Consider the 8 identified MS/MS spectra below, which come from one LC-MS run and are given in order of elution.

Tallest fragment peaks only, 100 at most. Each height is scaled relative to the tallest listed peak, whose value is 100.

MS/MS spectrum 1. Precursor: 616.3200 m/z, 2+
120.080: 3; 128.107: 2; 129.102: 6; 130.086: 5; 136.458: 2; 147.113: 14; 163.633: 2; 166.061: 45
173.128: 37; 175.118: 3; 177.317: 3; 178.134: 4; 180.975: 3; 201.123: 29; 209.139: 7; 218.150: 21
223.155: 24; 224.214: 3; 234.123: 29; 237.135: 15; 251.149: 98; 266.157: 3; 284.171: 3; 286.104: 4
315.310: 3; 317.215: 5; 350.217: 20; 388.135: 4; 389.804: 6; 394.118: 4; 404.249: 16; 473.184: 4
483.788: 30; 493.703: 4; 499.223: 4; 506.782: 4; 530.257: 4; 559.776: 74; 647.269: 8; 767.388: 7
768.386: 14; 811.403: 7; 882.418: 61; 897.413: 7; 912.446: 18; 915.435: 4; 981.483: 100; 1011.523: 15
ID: IHVDFSQ(+0.98)SVAK, 99%
Interpreted peaks:
immonium F	120.08
y1-18	129.10
y1-17	130.09
y1	147.11
y2-17	201.12
internal HV-28	209.14
y2	218.15
a2	223.16
internal HV	237.14
b2	251.15
y3	317.22
b3	350.22
y4	404.25
y10^2+	559.78
y7	767.39
y8	882.42
b8-18	897.41
y9	981.48

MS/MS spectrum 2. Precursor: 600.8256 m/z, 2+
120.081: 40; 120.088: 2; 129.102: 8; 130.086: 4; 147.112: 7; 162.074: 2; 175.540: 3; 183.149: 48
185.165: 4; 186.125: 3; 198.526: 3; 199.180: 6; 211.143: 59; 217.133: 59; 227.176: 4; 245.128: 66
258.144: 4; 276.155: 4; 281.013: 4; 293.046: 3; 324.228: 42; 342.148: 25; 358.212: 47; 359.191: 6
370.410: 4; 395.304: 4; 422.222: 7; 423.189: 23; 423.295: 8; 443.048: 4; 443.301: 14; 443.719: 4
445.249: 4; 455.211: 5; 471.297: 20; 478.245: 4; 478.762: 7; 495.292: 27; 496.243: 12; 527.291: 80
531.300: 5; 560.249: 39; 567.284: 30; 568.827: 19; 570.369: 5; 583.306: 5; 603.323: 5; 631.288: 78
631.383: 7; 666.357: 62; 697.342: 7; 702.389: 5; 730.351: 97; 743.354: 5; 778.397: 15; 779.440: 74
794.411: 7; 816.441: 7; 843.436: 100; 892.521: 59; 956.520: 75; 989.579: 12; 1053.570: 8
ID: FPLLVAHM(+15.99)EK, 99%
Interpreted peaks:
immonium F	120.08
y1-18	129.10
y1-17	130.09
y1	147.11
internal PL-28	183.15
internal LL-28	199.18
internal PL	211.14
a2	217.13
internal LL	227.18
b2	245.13
y2-18	258.14
y2	276.16
internal PLL	324.23
b3	358.21
y3-64	359.19
y7^2+	422.22
y3	423.19
internal PLLV	423.30
a4	443.30
b4	471.30
y8^2+	478.76
y9-64^2+	495.29
y9^2+	527.29
y4	560.25
y5-64	567.28
p-64^2+	568.83
b5	570.37
y5	631.29
y6-64	666.36
y6	730.35
y7-64	779.44
y7	843.44
y8-64	892.52
y8	956.52
y9-64	989.58
y9	1053.57

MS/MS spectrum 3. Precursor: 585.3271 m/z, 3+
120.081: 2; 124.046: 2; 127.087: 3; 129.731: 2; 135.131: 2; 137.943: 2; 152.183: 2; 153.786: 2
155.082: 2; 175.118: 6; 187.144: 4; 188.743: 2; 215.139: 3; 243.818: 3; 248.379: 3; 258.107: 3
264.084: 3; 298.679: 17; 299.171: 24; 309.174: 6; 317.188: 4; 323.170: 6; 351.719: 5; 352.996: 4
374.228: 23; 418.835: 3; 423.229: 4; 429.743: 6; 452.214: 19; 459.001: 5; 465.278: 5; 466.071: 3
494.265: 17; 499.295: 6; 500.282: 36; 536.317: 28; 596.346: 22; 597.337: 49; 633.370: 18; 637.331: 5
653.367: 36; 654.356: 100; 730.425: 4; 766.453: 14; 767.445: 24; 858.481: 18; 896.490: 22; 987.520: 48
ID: LTIHAPPQELGPPVQ(+0.98)R, 98%
Interpreted peaks:
internal GP-28	127.09
internal GP	155.08
y1	175.12
a2	187.14
b2	215.14
internal QE	258.11
y5^2+	299.17
b6^2+	317.19
internal PPQ	323.17
b8^2+	429.74
internal PPQE	452.21
b4	465.28
b9^2+	494.27
y4	500.28
b5	536.32
y5	597.34
b6	633.37
y6-17	637.33
y6	654.36
b7	730.43
y7	767.45
b8	858.48
y8	896.49
b9	987.52

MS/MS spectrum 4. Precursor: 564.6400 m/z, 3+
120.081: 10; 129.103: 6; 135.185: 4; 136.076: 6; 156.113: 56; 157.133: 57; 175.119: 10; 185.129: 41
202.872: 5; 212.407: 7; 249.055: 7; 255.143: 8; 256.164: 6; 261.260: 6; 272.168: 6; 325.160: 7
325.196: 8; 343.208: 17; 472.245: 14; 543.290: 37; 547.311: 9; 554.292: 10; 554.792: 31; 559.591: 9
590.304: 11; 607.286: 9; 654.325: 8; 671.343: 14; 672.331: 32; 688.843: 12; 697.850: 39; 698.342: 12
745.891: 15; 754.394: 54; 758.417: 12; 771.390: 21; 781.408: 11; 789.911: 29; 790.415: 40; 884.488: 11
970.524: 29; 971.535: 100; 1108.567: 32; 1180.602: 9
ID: LALSQAHSLVQ(+0.98)AEAPR, 99%
Interpreted peaks:
a2	157.13
y1	175.12
b2	185.13
y2-17	255.14
y2	272.17
y3-18	325.20
y3	343.21
y4	472.25
y5	543.29
y10^2+	554.79
y11^2+	590.30
y6-18	654.33
y6	672.33
y13-18^2+	688.84
y13^2+	697.85
y14-17^2+	745.89
y14^2+	754.39
y7	771.39
y15-17^2+	781.41
y15^2+	789.91
b8-18	790.42
y8	884.49
y9	971.54
y10	1108.57

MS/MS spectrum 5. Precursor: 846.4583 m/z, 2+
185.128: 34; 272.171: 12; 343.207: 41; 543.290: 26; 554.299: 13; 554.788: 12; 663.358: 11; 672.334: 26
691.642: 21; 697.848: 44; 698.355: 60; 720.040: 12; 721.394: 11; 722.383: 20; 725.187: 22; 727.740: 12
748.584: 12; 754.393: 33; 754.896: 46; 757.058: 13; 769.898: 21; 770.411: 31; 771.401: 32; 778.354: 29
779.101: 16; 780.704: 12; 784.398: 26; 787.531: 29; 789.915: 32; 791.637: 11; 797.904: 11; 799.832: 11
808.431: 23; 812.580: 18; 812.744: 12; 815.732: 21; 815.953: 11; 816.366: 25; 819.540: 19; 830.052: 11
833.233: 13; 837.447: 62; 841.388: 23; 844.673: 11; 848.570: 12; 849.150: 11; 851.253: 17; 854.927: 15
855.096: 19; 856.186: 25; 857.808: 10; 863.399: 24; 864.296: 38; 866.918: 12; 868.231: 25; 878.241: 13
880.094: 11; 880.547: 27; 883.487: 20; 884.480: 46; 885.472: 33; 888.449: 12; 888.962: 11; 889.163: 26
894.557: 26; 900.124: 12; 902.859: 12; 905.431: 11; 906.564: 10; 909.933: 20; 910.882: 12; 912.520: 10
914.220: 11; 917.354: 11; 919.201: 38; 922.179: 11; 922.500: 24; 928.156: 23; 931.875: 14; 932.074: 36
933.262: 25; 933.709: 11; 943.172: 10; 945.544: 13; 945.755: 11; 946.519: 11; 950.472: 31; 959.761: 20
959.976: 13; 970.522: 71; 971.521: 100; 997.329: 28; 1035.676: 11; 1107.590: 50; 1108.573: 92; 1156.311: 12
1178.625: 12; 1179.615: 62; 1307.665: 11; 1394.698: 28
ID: LALSQAHSLVQ(+0.98)AEAPR, 99%
Interpreted peaks:
b2	185.13
y2	272.17
y3	343.21
y5	543.29
y10^2+	554.79
y6	672.33
y13^2+	697.85
y13^2+ iso1	698.36
b7	721.39
y14^2+	754.39
y14^2+ iso1	754.90
y7	771.40
y15^2+	789.92
b8	808.43
p-18^2+	837.45
y8	884.48
y9	971.52
y10	1108.57
y11	1179.62
y12	1307.67
y13	1394.70

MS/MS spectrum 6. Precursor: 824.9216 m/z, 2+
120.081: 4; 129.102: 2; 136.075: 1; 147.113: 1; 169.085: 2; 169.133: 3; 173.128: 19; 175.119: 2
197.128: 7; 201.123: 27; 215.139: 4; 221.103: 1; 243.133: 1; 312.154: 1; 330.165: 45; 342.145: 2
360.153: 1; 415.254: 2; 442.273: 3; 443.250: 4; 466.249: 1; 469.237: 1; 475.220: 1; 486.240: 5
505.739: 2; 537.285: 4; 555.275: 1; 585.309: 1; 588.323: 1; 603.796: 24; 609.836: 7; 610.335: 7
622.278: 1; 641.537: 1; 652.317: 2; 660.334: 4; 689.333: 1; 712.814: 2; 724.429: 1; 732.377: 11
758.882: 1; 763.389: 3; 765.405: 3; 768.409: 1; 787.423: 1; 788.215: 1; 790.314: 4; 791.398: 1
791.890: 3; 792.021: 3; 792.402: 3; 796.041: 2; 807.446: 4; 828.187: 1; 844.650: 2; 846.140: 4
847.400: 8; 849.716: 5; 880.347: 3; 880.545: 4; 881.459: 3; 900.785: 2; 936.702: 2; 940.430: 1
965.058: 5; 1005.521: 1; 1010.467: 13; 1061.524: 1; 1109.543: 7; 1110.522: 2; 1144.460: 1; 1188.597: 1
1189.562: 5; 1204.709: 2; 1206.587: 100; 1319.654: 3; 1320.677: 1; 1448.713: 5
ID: TVQ(+0.98)IPVYDFVSHSR, 99%
Interpreted peaks:
immonium F	120.08
immonium Y	136.08
internal PV-28	169.13
a2	173.13
y1	175.12
internal PV	197.13
b2	201.12
internal Q(+0.98)I-28	215.14
internal Q(+0.98)I	243.13
b3-18	312.15
b3	330.17
a4	415.25
b4	443.25
internal PVYD	475.22
y4	486.24
y8^2+	505.74
y9^2+	555.28
y5	585.31
y10^2+	603.80
y11^2+	660.33
y6	732.38
y7	847.40
y8	1010.47
y9	1109.54
y10-17	1189.56
y10	1206.59
y12	1448.71

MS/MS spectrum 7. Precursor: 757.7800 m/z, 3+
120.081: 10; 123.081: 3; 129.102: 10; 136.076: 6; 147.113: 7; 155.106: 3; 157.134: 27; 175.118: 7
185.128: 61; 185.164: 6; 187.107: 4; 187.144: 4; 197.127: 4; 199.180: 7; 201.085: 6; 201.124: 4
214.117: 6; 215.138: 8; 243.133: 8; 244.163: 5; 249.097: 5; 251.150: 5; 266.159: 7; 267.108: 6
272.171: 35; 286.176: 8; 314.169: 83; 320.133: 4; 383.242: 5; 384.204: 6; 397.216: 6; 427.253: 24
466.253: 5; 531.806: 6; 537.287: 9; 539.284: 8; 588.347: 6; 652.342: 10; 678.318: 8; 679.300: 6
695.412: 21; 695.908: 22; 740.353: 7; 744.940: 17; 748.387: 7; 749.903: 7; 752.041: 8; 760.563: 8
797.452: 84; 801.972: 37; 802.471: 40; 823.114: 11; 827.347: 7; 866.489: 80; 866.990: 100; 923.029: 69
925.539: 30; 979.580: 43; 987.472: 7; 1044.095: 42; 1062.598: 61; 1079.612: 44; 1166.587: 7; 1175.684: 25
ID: IAELLENVTLIHKPVSLQ(+0.98)PR, 90%
Interpreted peaks:
a2	157.13
y1	175.12
b2	185.13
internal VS	187.11
internal TL-28	187.14
internal PV	197.13
internal AE	201.09
internal VT	201.12
internal NV	214.12
internal TL	215.14
internal EL	243.13
internal IH	251.15
internal HK	266.16
y2	272.17
a3	286.18
b3	314.17
b4	427.25
y9^2+	531.81
y10^2+	588.35
y12^2+	695.41
y12^2+ iso1	695.91
y13^2+	744.94
y7	797.45
y14^2+	801.97
y14^2+ iso1	802.47
y15^2+	866.49
y15^2+ iso1	866.99
y16^2+	923.03
y8	925.54
y17^2+	979.58
y18^2+	1044.10
y9	1062.60
y19^2+	1079.61
y10	1175.68

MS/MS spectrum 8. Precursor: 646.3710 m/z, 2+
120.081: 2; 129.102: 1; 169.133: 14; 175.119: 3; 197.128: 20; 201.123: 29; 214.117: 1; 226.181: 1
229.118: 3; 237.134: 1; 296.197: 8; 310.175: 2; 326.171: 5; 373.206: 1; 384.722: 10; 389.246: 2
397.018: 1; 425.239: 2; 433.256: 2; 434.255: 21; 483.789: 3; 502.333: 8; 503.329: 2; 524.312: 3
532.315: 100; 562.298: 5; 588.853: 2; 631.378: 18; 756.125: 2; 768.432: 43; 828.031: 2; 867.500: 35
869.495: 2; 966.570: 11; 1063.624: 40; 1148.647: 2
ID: DIPVVHQ(+0.98)LLTR, 99%
Interpreted peaks:
internal PV-28	169.13
y1	175.12
internal PV	197.13
a2	201.12
b2	229.12
internal VH	237.13
internal PVV	296.20
b3	326.17
y6^2+	384.72
y3	389.25
b4	425.24
internal PVVH	433.26
y7^2+	434.26
y8^2+	483.79
y4	502.33
b5	524.31
y9^2+	532.32
internal PVVHQ(+0.98)	562.30
y10^2+	588.85
y5	631.38
y6	768.43
y7	867.50
y8	966.57
y9	1063.62

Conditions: The sample derives from Homo sapiens. Experimental condition: run type: fraction series; strain: HEK293; material: cells; fraction: 19. Cleavage enzyme: trypsin. Dissociation method: HCD.